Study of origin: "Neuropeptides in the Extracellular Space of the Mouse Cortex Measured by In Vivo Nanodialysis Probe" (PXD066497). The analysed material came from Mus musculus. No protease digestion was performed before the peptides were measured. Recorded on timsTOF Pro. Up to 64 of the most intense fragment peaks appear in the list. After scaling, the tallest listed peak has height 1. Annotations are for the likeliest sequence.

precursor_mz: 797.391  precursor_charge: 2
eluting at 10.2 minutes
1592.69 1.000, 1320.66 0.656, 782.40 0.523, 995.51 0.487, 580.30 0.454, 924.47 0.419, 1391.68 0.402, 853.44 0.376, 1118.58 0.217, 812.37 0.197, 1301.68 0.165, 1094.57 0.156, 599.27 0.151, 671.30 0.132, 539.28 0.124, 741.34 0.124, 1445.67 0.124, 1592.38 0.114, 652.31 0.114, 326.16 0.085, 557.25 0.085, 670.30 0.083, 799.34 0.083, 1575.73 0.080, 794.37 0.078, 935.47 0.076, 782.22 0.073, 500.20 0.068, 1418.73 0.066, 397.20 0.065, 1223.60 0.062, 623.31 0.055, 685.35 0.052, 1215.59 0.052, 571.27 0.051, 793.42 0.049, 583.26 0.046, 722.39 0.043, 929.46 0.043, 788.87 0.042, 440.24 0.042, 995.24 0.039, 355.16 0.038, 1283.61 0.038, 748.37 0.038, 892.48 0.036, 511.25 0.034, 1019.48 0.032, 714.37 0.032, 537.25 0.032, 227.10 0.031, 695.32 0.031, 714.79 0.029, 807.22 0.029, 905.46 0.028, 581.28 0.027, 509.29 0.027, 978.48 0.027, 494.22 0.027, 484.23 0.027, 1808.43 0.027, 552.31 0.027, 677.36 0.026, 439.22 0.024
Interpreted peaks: 355.16 [internal PDAA], 397.20 [internal APEV], 500.20 [b_5], 539.28 [y_12-17^2], 557.25 [y_6], 599.27 [b_6], 652.31 [b_14-17^2], 670.30 [b_7], 685.35 [y_7], 741.34 [b_8], 782.40 [y_8], 788.87 [precursor-17^2], 794.37 [b_9-18], 812.37 [b_9], 853.44 [y_9], 924.47 [y_10], 978.48 [y_11-17], 995.51 [y_11], 1094.57 [y_12], 1320.66 [b_14], 1391.68 [b_15]
Candidate: DSAPEVAAAPKPDAAPS
Probability correct: 0.99
Modifications: none
Matched intensity: 53%
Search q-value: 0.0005
Protein's organism: Mus musculus
Residues the ladder does not order: D1-E5, P12-A14, P16-S17